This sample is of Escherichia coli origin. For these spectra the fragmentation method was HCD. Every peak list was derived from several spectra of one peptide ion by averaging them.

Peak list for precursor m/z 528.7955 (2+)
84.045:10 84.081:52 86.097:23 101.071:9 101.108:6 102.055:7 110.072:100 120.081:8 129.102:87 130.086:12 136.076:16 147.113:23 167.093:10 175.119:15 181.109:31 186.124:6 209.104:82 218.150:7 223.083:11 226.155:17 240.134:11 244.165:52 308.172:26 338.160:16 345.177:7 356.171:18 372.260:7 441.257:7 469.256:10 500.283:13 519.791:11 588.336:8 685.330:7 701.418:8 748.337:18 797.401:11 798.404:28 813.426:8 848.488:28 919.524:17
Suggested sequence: HAFISEKPK (0.99)
Calculated mass: 1055.5764 Da
Bonds covered: 7 of 8
Protein match: Uncharacterized oxidoreductase YbbO (ybbO, P0AFP4)
Protein positions: 231-239
Taxon: Escherichia coli
Annotated peaks: y1+ (147.113); y2+ (244.165); y3+ (372.260); y5+ (588.336); y6+ (701.418); y7+ (848.488); y8+ (919.524); b2+ (209.104); b3+ (356.171); b4+ (469.256); b6+ (685.330); b7+ (813.426); y1-H2O+ (129.102); y1-NH3+ (130.086); y2-H2O+ (226.155); b3-H2O+ (338.160); a2+ (181.109); a4+ (441.257); parent-H2O++ (519.791); internal-SEK (345.177); immonium E-H2O (84.045); immonium K-NH3 (84.081); immonium L/I (86.097); immonium K (101.108); immonium E (102.055); immonium H (110.072); immonium F (120.081)